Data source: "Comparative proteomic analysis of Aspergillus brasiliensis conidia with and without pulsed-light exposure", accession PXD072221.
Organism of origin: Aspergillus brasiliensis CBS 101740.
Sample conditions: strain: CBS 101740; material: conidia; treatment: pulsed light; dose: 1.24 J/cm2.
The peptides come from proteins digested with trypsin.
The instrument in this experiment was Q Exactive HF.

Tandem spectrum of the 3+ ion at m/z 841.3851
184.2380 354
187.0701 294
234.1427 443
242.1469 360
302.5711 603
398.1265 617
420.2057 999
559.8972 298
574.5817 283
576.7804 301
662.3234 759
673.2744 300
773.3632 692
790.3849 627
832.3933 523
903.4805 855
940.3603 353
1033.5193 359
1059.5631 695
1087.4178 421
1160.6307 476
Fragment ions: y4 at 420.2057 | y8 at 903.4805 | y6 at 662.3234 | y10 at 1059.5631 | y7-17 at 773.3632 | y7 at 790.3849 | b4-18 at 398.1265 | y11 at 1160.6307 | y2 at 234.1427 | b9-18 at 1087.4178 | int IQ at 242.1469 | b8-18 at 940.3603 | b2 at 187.0701
Best candidate: EGNDLYHEM[Oxidation]QETGVIQLEGESK
How sure: fairly high, 90%
Modifications: oxidation on M9
Calculated mass: 2521.1279 Da
Precursor error: +2.2 ppm
Matched intensity: 72%
Cleavages seen: 8 of 21
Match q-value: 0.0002
Protein match: ATP synthase subunit beta (ASPBRDRAFT_228390, A0A1L9UZR1)
Residues: 230-251
Precursor neutral mass: 2521.133 Da
Residues the ladder does not order: E1-G2, N3-E11, G13-V14, L17-E18, G19-E20, S21-K22